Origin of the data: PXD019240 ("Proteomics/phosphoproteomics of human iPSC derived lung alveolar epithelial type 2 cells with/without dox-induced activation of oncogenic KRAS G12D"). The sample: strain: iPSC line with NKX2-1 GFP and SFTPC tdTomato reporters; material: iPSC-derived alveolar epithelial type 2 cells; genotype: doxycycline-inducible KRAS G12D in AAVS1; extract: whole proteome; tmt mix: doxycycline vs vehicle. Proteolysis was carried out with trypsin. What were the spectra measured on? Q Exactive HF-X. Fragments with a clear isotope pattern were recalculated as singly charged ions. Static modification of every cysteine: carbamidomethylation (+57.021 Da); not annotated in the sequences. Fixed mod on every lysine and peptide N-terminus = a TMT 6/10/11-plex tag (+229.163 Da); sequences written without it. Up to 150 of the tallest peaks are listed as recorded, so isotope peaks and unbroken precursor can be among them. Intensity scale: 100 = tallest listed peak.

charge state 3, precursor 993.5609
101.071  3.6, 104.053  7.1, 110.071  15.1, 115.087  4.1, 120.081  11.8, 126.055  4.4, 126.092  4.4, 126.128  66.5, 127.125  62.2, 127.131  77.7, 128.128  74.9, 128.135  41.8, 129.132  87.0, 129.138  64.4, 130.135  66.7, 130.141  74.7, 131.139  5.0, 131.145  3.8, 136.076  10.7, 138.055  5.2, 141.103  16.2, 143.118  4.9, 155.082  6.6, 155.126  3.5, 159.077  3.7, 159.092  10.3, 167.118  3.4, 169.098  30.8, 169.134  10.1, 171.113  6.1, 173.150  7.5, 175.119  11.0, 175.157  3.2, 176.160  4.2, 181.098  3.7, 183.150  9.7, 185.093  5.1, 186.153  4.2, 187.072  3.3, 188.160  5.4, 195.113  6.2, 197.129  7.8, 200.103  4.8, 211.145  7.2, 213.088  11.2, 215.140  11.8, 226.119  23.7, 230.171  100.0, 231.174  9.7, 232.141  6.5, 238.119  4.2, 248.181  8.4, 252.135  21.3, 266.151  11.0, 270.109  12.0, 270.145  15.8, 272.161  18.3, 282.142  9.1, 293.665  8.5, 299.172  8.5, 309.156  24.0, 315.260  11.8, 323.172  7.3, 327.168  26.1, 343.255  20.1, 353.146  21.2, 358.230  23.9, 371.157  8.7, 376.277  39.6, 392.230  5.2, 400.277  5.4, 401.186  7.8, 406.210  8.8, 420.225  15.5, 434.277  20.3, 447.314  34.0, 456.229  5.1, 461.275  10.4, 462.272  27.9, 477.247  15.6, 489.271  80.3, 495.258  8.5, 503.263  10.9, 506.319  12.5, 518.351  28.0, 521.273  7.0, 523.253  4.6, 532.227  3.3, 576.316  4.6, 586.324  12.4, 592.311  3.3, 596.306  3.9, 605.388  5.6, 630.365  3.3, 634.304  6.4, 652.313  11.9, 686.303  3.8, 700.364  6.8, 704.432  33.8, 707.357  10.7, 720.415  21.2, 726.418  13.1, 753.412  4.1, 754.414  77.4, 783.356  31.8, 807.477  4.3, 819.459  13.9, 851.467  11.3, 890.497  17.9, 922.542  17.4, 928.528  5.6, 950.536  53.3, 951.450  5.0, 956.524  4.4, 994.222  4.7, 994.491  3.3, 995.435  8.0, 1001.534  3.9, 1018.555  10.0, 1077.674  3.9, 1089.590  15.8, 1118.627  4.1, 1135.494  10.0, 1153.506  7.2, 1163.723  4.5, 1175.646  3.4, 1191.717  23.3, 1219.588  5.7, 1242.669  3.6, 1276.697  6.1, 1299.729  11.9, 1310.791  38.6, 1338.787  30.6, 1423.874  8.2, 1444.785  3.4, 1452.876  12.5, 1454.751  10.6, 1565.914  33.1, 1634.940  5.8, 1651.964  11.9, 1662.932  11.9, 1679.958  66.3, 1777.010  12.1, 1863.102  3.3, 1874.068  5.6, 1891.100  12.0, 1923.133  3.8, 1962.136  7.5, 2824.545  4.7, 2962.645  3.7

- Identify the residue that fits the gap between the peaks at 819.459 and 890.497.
  Gap of 71.038 observed, consistent with residue mass 71.037 for alanine (A).

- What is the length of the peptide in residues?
  Number of residues: 20.

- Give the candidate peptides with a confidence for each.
  LYVDKNFINNPLAQADWAAK
Match confidence: 99%

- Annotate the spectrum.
  * 101.07 = imm. Q
* 120.08 = imm. F
* 126.13 = tag reporter
* 127.13 = tag reporter
* 127.13 = tag reporter
* 128.13 = tag reporter
* 128.14 = tag reporter
* 129.13 = tag reporter
* 129.14 = tag reporter
* 130.14 = tag reporter
* 130.14 = tag reporter
* 131.14 = tag reporter
* 131.15 = tag reporter
* 136.08 = imm. Y
* 159.09 = imm. W
* 230.17 = cleaved tag
* 231.17 = cleaved tag isotope
* 315.26 = a1
* 343.26 = b1
* 376.28 = y1
* 447.31 = y2
* 506.32 = b2
* 518.35 = y3
* 596.31 = int(PLAQAD)
* 605.39 = b3
* 704.43 = y4
* 720.42 = b4
* 819.46 = y5
* 890.50 = y6
* 1001.53 = y7-NH3
* 1018.56 = y7
* 1077.67 = b5
* 1089.59 = y8
* 1163.72 = a6
* 1191.72 = b6
* 1299.73 = y10
* 1310.79 = a7
* 1338.79 = b7
* 1565.91 = b9
* 1651.96 = a10
* 1662.93 = b10-NH3
* 1679.96 = b10
* 1777.01 = b11

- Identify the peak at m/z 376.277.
  The ion y1 gives the peak at m/z 376.277; it corresponds to the last residue (K), charge 1+.

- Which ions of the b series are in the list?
  b1, b2, b3, b4, b5, b6, b7, b9, b10 and b11.

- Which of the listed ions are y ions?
  y1, y2, y3, y4, y5, y6, y7, y8 and y10.

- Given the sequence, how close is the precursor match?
  Error in ppm: -0.9 (calculated m/z 993.5617).